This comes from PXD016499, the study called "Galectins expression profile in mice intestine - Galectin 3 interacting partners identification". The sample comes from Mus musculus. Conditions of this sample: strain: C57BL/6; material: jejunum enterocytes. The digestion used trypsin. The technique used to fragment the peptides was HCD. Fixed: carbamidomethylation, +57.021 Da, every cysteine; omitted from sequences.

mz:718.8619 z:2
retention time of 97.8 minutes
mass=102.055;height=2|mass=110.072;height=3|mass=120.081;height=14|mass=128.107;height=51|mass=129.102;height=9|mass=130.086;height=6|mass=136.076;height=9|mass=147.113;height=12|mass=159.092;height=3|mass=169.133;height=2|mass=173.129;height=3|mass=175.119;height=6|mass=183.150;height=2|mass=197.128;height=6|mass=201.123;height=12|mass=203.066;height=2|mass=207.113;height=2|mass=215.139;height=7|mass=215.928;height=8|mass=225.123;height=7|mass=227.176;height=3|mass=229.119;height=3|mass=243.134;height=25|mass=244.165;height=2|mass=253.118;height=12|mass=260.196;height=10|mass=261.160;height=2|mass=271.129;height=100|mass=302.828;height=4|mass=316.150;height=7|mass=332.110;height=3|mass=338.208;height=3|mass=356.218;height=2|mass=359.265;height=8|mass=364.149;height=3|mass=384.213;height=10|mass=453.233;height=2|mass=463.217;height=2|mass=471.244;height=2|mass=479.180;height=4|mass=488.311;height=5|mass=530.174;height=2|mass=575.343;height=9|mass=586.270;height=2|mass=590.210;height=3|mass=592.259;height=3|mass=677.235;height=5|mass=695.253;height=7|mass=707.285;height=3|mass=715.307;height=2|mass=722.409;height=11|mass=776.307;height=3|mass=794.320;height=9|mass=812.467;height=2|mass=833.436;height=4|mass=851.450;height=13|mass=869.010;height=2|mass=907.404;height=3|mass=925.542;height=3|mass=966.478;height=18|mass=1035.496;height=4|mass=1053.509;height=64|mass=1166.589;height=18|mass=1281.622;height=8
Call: [+42.0106]-LDISDEFSEVIK 85%
Modifications: acetylation on the N-terminus
Chemical formula: C64H101N13O24
Error: +0.7 ppm
Share of listed intensity explained: 80%
Order not fixed by the main ion series: none
What each peak is: 271.13 b2 | 1053.51 y9 | 128.11 a1 | 243.13 a2 | 1166.59 y10 | 966.48 y8 | 120.08 Imm-F | 851.45 y7 | 201.12 internal IS | 147.11 y1 | 253.12 b2-H2O | 722.41 y6 | 260.20 y2 | 384.21 b3 | 575.34 y5 | 129.10 y1-H2O | 1281.62 y11 | 359.27 y3 | 316.15 internal DIS | 130.09 y1-NH3 | 488.31 y4 | 833.44 y7-H2O | 479.18 internal SDEF | 1035.50 y9-H2O | 173.13 internal IS-CO | 332.11 internal SDE | 229.12 internal DI | 364.15 internal EFS | 586.27 b5 | 453.23 b4-H2O | 356.22 a3 | 203.07 internal SD | 715.31 b6 | 102.06 Imm-E | 471.24 b4 | 463.22 internal FSEV